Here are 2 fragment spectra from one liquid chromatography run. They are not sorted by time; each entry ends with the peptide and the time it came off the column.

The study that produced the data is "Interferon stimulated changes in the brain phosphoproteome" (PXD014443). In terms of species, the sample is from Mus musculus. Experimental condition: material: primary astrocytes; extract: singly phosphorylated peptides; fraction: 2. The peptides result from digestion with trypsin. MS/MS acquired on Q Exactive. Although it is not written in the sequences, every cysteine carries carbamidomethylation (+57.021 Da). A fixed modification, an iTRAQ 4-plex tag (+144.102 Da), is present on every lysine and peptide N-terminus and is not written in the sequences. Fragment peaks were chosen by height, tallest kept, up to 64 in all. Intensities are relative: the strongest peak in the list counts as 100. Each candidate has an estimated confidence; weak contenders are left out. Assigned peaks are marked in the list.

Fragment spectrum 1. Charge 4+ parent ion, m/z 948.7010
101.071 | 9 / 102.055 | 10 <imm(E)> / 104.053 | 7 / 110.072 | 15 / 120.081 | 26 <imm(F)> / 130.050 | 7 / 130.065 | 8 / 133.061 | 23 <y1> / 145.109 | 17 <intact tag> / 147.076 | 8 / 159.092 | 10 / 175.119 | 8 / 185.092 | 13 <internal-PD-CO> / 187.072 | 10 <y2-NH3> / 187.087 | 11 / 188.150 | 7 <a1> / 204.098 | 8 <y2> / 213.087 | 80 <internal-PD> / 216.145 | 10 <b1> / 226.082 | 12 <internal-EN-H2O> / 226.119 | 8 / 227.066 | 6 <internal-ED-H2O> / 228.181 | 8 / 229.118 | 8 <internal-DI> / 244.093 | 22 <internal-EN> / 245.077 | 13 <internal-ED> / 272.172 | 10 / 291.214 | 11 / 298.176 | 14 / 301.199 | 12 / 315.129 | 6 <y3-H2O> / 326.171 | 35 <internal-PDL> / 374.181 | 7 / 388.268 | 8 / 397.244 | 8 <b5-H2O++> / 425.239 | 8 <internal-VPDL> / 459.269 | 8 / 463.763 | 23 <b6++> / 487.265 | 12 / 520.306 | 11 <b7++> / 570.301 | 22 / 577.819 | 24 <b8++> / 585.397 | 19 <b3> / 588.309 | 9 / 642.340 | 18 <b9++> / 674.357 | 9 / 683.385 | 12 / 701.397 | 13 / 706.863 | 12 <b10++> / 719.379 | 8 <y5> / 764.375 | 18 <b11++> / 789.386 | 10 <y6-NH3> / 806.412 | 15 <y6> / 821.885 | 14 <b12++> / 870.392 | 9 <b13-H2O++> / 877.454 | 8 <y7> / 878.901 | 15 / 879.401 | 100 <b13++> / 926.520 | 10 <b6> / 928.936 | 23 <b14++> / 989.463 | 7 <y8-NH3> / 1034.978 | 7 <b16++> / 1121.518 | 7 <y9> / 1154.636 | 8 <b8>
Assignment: APKPEDIDEEDDDVPDLVENFDEASKNEAN
Reliability: 99%
Other possibilities: none
tR = 136.8 min

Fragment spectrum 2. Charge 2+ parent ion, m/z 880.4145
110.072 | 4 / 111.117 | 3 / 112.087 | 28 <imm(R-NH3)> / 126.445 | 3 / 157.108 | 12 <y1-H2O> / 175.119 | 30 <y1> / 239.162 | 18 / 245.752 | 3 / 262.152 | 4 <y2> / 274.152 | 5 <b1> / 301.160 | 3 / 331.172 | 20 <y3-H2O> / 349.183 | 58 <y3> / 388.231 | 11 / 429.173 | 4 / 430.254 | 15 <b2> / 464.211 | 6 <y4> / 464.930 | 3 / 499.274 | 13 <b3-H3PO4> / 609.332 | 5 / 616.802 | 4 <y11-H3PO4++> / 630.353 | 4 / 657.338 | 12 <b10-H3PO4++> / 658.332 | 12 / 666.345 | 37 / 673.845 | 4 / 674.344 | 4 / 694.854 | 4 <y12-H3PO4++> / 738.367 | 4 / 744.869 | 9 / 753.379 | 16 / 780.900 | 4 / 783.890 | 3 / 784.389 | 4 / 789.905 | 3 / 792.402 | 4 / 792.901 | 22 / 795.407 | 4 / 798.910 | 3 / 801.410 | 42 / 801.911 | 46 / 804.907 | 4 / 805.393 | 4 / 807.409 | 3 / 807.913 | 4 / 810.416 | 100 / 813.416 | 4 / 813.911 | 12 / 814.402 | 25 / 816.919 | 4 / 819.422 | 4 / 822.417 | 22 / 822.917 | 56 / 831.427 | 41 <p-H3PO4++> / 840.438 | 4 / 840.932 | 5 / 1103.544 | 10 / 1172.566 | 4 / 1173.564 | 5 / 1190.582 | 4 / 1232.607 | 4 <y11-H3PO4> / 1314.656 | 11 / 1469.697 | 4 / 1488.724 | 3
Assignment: ERS[Phospho]PGRLFEDSSR
Reliability: 90%
Other possibilities: ERSPGRLFEDS[Phospho]SR (5%)
Too few site-determining ions to place the modification firmly.
tR = 68.7 min